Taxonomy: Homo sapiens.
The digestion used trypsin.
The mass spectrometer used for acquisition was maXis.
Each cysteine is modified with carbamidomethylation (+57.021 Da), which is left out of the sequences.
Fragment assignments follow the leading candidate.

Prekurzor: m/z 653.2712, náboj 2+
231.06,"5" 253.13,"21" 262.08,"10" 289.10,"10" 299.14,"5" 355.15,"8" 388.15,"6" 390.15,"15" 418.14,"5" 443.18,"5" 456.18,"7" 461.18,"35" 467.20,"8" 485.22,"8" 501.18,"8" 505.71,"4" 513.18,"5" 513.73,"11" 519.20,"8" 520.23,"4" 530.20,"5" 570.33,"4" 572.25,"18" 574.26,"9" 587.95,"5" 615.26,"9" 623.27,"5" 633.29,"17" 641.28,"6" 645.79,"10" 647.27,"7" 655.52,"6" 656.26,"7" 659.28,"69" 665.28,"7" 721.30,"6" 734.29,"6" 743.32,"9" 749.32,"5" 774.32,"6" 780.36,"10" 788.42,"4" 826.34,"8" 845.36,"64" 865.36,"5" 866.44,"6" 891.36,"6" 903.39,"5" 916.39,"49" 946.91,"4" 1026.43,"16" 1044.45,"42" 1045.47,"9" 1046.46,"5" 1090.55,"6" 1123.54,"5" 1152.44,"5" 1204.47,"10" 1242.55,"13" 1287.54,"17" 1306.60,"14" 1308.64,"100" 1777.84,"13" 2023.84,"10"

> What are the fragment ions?
| m/z | ion |
|---|---|
| 253.13 | y2 |
| 485.22 | y4 |
| 572.25 | y5 |
| 659.28 | y6 |
| 845.36 | y7 |
| 916.39 | y8 |
| 1044.45 | y9 |
| 1204.47 | y10 |
| 262.08 | b2 |
| 390.15 | b3 |
| 461.18 | b4 |
| 647.27 | b5 |
| 734.29 | b6 |
| 467.20 | y4-H2O |
| 641.28 | y6-H2O |
| 1026.43 | y9-H2O |
| 513.73 | y9-H2O 2+ |
| 289.10 | CQ internal |

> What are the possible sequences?
TCQAWSSMTPH
Confidence: 99%

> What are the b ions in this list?
b2, b3, b4, b5 and b6.

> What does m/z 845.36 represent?
m/z 845.36 is labelled y7, which refers to the last 7 residues (WSSMTPH), charge 1+.

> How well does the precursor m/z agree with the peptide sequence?
Using the theoretical m/z of 653.2712, one obtains an error of 0.0 ppm.